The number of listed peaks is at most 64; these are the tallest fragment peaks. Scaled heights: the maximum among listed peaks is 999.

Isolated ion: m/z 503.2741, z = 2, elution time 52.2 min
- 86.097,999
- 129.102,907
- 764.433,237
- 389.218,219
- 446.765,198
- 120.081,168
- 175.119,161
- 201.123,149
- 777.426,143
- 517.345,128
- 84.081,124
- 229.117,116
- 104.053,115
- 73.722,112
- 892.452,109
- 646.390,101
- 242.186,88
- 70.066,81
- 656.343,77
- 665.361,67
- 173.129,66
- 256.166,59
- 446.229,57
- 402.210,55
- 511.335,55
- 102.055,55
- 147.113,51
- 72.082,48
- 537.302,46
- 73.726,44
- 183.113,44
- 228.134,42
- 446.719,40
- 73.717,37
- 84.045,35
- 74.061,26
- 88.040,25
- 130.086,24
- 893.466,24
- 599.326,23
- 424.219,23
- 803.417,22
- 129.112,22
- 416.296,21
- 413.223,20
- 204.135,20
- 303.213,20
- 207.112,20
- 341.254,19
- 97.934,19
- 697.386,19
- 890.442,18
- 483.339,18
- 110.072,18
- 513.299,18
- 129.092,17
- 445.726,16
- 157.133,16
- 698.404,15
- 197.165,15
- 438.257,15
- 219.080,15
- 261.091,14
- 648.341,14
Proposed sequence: IDMETLKR
Probability correct: 0.99
PTMs: none
Error: +1.2 ppm
Matched intensity: 46%
Protein match: Uncharacterized protein (NEMVEDRAFT_v1g236715, A7RX67)
Species: Nematostella vectensis
Observed mass: 1004.534 Da
Residues whose order the peaks leave open: none
Annotated peaks:
imm. T 74.061
imm. E-18 84.045
imm. K-17 84.081
imm. L/I 86.097
imm. D 88.040
imm. E 102.055
imm. M 104.053
imm. R 129.112
y1 175.119
a2 201.123
b2 229.117
internal ME 261.091
y2 303.213
y6^2+ 389.218
y3 416.296
y4 517.345
y5 646.390
y6 777.426
y7 892.452
Apparently also in the isolation window: IKVQINYK [z=2] - y1 147.113, b2 242.186, b3 341.254, y3 424.219, y4 537.302, y5 665.361, y6 764.433

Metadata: Sample from Nematostella vectensis. Proteolytic enzyme: trypsin. MS instrument: Q Exactive | fragmentation: HCD.